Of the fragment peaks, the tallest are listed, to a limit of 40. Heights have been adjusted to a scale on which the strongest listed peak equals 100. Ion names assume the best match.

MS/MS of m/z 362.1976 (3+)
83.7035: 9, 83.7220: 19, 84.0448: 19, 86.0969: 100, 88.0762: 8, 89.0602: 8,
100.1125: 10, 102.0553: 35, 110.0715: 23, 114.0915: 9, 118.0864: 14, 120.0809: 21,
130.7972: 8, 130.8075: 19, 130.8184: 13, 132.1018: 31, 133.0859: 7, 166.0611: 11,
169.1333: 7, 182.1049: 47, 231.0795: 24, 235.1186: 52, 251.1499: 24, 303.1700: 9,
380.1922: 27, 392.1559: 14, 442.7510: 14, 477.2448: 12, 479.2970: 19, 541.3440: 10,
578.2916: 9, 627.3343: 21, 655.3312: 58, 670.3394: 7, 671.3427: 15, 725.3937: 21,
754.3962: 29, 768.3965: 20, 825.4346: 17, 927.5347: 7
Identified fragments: {"immonium L/I": 86.0969, "immonium E": 102.0553, "y(1)": 132.1018, "b(3)": 380.1922, "b(2)": 251.1499, "immonium H": 110.0715, "immonium E-H2O": 84.0448, "y(4)": 479.2970, "b(4)": 477.2448, "y(1)-H2O": 114.0915}
Proposed peptide: IHEPEPHIL (confident, 98%)
Modified residues: none; Calculated mass: 1083.5713 Da; Precursor error: -0.3 ppm; Matched intensity: 36%; Neutral mass: 1083.571 Da

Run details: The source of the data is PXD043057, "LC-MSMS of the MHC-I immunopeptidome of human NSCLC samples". Sample: Homo sapiens. Recorded for this sample: material: lung tumor tissue; clinical group: non-small cell lung carcinoma; extract: MHC class I immunoprecipitation (W6/32), eluted peptides. Prep note: protease digestion skipped. Run on orbitrap.